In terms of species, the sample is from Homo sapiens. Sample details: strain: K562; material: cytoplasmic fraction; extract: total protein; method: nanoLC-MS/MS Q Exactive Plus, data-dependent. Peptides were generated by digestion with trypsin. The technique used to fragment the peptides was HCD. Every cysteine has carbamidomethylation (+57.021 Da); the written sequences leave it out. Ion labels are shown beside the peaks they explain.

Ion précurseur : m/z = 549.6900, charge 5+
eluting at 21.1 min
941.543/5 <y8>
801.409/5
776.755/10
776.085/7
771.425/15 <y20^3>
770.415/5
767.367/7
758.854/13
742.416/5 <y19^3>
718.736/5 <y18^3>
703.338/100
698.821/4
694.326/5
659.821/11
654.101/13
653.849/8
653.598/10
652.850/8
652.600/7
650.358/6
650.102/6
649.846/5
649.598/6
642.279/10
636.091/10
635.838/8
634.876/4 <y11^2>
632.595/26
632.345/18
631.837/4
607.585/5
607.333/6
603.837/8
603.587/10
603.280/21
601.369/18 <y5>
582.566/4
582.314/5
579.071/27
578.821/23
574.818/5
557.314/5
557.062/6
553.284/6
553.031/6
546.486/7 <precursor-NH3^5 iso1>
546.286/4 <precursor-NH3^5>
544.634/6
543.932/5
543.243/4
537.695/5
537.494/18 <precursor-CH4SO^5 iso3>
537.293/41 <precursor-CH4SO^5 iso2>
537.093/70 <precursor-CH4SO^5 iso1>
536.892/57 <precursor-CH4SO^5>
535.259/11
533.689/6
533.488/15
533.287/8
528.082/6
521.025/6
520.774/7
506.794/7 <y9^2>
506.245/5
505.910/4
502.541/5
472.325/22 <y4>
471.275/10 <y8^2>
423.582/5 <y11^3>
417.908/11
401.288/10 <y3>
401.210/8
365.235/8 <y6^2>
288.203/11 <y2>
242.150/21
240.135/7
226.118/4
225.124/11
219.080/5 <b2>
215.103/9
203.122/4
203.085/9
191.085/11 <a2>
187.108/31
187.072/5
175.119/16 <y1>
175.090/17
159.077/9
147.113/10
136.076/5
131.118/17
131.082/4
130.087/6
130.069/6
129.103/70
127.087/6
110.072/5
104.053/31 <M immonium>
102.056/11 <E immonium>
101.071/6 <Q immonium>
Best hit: M(+15.99)ADVSAEEKKKQDQKAPDKEAILR 99%
Monoisotopic mass: 2743.4174 Da
Intensity explained: 33%
Cleavages seen: 13 of 23
Protein: Ubiquitin-associated domain-containing protein 1 (UBAC1, Q9BSL1)
Organism: Homo sapiens
Measured neutral mass: 2743.414 Da
Order not shown by the fragments: M1-A2, D3-V4, E7-D13, Q14-K15, P17-D18